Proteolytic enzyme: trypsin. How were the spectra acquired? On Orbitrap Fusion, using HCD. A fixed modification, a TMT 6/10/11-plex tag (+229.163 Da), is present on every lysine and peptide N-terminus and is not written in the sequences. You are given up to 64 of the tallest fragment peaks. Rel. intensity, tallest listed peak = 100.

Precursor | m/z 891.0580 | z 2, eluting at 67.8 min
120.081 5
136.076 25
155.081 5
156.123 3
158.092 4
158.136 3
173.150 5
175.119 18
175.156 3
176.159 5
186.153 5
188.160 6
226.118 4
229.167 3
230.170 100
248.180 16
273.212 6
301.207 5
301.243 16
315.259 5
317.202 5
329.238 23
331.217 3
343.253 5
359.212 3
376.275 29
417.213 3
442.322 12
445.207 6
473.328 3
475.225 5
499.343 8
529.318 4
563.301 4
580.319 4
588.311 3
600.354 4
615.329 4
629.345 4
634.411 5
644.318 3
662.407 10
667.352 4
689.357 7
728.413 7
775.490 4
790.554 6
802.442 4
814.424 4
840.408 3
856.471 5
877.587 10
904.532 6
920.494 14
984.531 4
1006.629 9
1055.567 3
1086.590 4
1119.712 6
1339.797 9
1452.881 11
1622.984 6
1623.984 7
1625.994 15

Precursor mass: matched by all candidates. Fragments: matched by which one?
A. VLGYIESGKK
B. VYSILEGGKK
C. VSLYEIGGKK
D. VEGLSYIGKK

A = VLGYIESGKK. Matched b and y ion counts: 13 for A, 4 for B, 4 for C and 4 for D.

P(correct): 99%
Peak assignments: 136.076 -> immonium Y; 230.170 -> intact tag; 301.243 -> a1; 329.238 -> b1; 376.275 -> y1; 442.322 -> b2; 499.343 -> b3; 634.411 -> a4; 662.407 -> b4; 775.490 -> b5; 790.554 -> y3; 877.587 -> y4; 904.532 -> b6; 1006.629 -> y5; 1119.712 -> y6; 1339.797 -> y8; 1452.881 -> y9